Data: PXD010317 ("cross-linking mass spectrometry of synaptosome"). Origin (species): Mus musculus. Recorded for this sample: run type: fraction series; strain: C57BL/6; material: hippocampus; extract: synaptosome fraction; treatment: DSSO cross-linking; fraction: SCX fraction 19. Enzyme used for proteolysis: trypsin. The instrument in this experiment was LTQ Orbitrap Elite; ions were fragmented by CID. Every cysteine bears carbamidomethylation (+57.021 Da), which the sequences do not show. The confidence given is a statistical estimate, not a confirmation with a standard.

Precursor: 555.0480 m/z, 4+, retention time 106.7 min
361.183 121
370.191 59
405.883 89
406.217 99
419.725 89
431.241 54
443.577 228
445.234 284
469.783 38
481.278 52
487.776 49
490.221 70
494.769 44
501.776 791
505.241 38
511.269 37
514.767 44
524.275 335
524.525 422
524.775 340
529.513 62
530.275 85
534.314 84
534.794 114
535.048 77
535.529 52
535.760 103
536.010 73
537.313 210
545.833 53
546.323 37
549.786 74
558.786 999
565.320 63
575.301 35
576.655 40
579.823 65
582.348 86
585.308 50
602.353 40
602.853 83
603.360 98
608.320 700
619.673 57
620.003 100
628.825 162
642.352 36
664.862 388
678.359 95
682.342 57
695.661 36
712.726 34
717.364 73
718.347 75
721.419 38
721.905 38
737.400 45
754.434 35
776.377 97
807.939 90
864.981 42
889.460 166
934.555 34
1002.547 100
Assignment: YERVPMILVGNKVDLEGER
Estimated confidence: 99%
Molecular formula: C97H161N27O30S | Precursor mass error: +0.3 ppm | Organism: Mus musculus | Observed mass: 2216.163 Da | Residues whose order the peaks leave open: Y1-M6, N11-D14, G17-R19
Fragment ions: y3+ at 361.18; y4+ at 490.22; y9++ at 530.28; y10++ at 558.79; y11++ at 608.32; y11+++ at 405.88; y12++ at 664.86; y12+++ at 443.58; b6+ at 776.38; b7+ at 889.46; b7++ at 445.23; b8+ at 1002.55; b8++ at 501.78; b10++ at 579.82; b14++ at 807.94; b15+++ at 576.66; b16+++ at 619.67; y10-H2O++ at 549.79; y11+++ isotope at 406.22; b16+++ isotope at 620.00